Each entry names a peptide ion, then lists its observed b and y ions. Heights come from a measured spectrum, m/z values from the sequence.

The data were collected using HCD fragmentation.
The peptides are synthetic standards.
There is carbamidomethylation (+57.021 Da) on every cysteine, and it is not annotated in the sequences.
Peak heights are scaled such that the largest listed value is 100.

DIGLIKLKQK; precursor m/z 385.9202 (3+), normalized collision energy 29
147.113 10 y1
229.118 11 b2
275.171 7 y2
286.140 4 b3
322.726 5 y5++
379.268 20 y6++
403.266 10 y3
435.810 5 y7++
464.321 100 y8++
516.350 21 y4
520.863 2 y9++
644.445 29 y5
757.529 12 y6

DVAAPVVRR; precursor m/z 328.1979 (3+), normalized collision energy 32
175.119 61 y1
215.103 6 b2
265.182 2 y4++
313.708 100 y5++
331.220 3 y2
349.227 27 y6++
384.746 44 y7++
430.288 8 y3
529.357 9 y4
626.410 9 y5

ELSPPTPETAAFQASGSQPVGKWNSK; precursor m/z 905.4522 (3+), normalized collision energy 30
147.113 3 y1
234.145 9 y2
243.134 26 b2
330.166 3 b3
348.188 17 y3
458.256 26 y8++
534.267 29 y4
594.312 3 y11++
637.828 3 y12++
662.362 3 y5
719.383 31 y6
737.376 3 y14++
818.452 9 y7
915.505 100 y8
932.471 9 y18++
996.992 3 y19++
1043.563 3 y9
1045.519 40 y20++
1096.043 9 y21++
1130.595 9 y10
1144.569 23 y22++
1187.617 14 y11
1193.095 17 y23++
1274.649 17 y12
1345.686 11 y13
1473.745 3 y14

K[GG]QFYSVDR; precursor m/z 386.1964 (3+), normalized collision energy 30
175.119 48 y1
195.111 2 y3++
290.146 28 y2
371.204 13 b2
389.214 26 y3
476.246 100 y4
518.272 28 b3
639.310 39 y5
768.367 4 b5
786.378 15 y6

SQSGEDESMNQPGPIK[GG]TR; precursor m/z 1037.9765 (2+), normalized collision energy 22
175.119 7 y1
276.167 9 y2
489.194 4 b5
518.305 13 y3
604.221 4 b6
728.441 8 y5
733.263 4 b7
785.463 6 y6
793.883 4 y13++
820.296 4 b8
858.404 4 y14++
882.516 100 y7
886.915 7 y15++
930.431 33 y16++
951.336 4 b9
1010.574 17 y8
1065.379 6 b10
1124.617 16 y9
1193.438 47 b11
1255.658 6 y10
1342.690 13 y11
1347.512 4 b13
1471.732 6 y12
1557.649 7 b15

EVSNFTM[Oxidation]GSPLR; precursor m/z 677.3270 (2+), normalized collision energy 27
175.119 13 y1
229.118 27 b2
288.203 3 y2
316.150 5 b3
338.676 2 y6++
385.256 62 y3
389.200 6 y7++
430.193 6 b4
462.734 14 y8++
472.288 15 y4
519.755 7 y9++
529.309 62 y5
563.271 20 y10++
577.262 11 b5
612.806 3 y11++
676.345 48 y6
678.309 2 b6
777.392 100 y7
924.461 41 y8
969.398 2 b9
1038.504 24 y9
1125.536 68 y10

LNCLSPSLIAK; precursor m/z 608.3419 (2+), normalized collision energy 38
147.113 19 y1
218.150 41 y2
228.134 71 b2
314.705 2 y6++
331.234 35 y3
388.165 50 b3
444.318 15 y4
531.350 11 y5
628.403 88 y6
715.435 100 y7
828.519 25 y8
988.550 22 y9
998.534 2 b9
1102.593 3 y10

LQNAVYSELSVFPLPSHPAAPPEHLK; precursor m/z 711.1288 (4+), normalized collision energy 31
147.113 4 y1
242.150 20 b2
260.197 6 y2
356.193 6 b3
397.256 10 y3
427.230 13 b4
480.269 7 y9++
497.609 6 y14+++
526.298 29 y4
546.631 5 y15+++
548.799 12 y10++
592.315 5 y11++
623.351 6 y5
640.841 91 y12++
689.362 14 b6
697.383 20 y13++
720.404 47 y6
745.909 100 y14++
776.394 4 b7
791.441 12 y7
819.444 61 y15++
862.478 6 y8
868.978 6 y16++
905.436 23 b8
912.494 15 y17++
959.531 79 y9
969.036 2 y18++
990.515 2 b18++
1018.520 4 b9
1096.590 4 y10
1183.622 3 y11
1204.621 3 b11
1280.675 17 y12
1490.811 3 y14